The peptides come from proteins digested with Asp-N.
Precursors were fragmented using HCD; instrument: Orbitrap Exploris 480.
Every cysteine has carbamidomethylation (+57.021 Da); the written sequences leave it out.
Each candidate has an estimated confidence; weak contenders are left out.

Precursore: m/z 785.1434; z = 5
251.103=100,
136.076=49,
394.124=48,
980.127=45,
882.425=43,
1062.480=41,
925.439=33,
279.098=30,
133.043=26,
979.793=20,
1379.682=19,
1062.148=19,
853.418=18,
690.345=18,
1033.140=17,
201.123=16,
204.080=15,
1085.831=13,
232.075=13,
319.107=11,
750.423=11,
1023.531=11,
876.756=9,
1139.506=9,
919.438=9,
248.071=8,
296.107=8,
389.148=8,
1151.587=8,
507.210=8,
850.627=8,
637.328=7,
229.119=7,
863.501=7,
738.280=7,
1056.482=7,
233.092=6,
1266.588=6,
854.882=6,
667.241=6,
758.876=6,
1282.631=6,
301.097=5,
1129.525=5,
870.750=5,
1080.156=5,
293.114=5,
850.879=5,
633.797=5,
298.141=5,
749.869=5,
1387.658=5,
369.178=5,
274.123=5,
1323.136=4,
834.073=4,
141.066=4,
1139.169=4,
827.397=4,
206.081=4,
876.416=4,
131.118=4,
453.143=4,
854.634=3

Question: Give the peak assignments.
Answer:
- y_5, 637.328
- y_6 +L, 750.423
- y_7 +I, 863.501
- y_8 +C, 1023.531
- y_9 +Q, 1151.587
- y_10 +M, 1282.631
- y_11 +P, 1379.682
- y_11++, 690.345
- y_12++ +H, 758.876
- y_22+++, 853.418
- y_23++ +S, 1323.136
- y_23+++, 882.425
- y_24++ +E, 1387.658
- y_24+++, 925.439
- y_25+++ +Y, 979.793
- y_26+++ +C, 1033.140
- y_27+++ +S, 1062.148
- y_28+++ +A, 1085.831
- y_29+++ +C, 1139.169
- b_2 +DY, 279.098
- b_3 +D, 394.124
- b_4 +L, 507.210
- b_5 +C, 667.241
- b_6 +A, 738.280
- y_12-H2O++, 749.869
- a_2, 251.103
- DL-CO internal, 201.123
- CA-CO internal, 204.080
- DL internal, 229.119
- CA internal, 232.075
- SC internal, 248.071
- LC internal, 274.123
- YE internal, 293.114
- CAS-H2O internal, 301.097
- CAS internal, 319.107
- DLC internal, 389.148
- CYE internal, 453.143
- immonium C(cam), 133.043
- immonium Y, 136.076
- y_25+++ isotope, 980.127
- y_27+++ isotope, 1062.480
- y_29+++ isotope, 1139.506

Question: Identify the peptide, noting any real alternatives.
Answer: DYDLCASCYESGATTTRHTTDHPMQCILTRVDF
Posterior probability: 0.99
Not ruled out: none

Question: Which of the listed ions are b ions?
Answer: b2, b3, b4, b5 and b6.